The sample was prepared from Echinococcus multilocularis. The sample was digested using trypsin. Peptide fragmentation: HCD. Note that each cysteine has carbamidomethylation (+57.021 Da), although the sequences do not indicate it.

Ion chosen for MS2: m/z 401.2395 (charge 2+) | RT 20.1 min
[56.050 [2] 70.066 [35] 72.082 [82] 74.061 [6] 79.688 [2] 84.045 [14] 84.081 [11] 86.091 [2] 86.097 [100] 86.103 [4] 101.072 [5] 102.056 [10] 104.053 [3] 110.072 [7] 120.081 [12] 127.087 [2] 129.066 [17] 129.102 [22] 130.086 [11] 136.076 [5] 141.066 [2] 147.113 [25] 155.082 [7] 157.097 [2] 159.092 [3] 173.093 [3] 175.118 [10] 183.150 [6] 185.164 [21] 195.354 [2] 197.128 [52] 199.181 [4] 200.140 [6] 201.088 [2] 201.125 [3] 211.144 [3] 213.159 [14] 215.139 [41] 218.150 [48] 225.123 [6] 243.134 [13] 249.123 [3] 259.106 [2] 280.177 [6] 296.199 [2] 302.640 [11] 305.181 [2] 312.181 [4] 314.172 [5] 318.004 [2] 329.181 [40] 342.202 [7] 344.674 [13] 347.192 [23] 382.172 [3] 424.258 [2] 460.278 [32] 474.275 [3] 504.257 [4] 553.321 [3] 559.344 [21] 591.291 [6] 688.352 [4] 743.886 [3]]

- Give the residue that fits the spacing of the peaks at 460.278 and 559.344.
  Measured gap 99.066 versus residue mass 99.068: a match to valine (V).

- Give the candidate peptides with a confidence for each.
  EIVIEAK (confidence 0.99)

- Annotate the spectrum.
  86.10,immonium L/I
72.08,immonium V
218.15,y2
215.14,a2
329.18,y3-H2O
460.28,y4
147.11,y1
347.19,y3
129.10,y1-H2O
185.16,internal IV-CO
559.34,y5
84.05,immonium E-H2O
213.16,internal IV
243.13,b2
130.09,y1-NH3
84.08,immonium K-NH3
102.06,a1
342.20,b3
225.12,b2-H2O
200.14,y2-H2O
280.18,y5^2
314.17,internal IEA
201.13,y2-NH3
173.09,internal EA-CO
201.09,internal EA

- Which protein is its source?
  Adenylyl cyclase-associated protein (EmuJ_000897100, A0A068YG57), residues 319 to 325.

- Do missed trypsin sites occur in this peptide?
  There are none.

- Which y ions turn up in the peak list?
  y1, y2, y3, y4 and y5.

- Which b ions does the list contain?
  b2 and b3.